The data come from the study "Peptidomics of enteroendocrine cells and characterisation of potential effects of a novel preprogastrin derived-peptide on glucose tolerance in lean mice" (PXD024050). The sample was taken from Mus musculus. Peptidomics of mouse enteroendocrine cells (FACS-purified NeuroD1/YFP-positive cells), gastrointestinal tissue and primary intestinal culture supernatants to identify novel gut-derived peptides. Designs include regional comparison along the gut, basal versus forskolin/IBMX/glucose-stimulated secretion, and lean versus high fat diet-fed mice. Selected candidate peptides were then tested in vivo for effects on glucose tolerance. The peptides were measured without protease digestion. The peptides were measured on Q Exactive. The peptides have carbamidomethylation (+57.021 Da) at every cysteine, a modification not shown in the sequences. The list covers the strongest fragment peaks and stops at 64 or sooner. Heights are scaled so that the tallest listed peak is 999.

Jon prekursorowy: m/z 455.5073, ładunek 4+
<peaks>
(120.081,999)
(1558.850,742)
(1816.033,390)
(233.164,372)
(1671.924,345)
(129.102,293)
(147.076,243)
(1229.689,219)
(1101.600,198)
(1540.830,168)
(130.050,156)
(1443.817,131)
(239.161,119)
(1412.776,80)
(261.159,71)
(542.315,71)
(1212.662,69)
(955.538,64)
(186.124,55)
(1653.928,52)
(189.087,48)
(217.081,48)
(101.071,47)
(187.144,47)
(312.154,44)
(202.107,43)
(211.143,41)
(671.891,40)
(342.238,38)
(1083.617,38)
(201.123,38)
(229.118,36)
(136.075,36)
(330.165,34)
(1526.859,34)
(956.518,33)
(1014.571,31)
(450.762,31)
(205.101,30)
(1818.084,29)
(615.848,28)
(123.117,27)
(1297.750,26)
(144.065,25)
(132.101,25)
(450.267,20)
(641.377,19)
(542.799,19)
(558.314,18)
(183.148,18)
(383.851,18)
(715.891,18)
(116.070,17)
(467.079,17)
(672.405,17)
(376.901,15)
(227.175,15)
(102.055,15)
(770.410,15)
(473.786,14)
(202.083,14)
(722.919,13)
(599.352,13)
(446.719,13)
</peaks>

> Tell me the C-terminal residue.
Q, glutamine.

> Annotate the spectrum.
101.07 (Q immonium), 120.08 (F immonium), 130.05 (y1-NH3), 147.08 (y1), 186.12 (GK internal), 189.09 (DT-CO internal), 201.12 (LD-CO internal), 202.08 (SN internal), 217.08 (DT internal), 229.12 (LD internal), 233.16 (a2), 261.16 (b2), 312.15 (LDT-H2O internal), 330.17 (LDT internal), 450.76 (y8^2+), 558.31 (b15^3+), 671.89 (y12^2+), 672.41 (y6), 770.41 (y7-NH3), 1014.57 (y9), 1101.60 (y10), 1212.66 (y11-NH3), 1229.69 (y11), 1443.82 (y13), 1540.83 (y14-H2O), 1558.85 (y14), 1653.93 (y15-H2O), 1671.92 (y15)

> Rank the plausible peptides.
{"FLDTIKSNLDRALGKQ": "99%"}

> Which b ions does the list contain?
b2 and b15.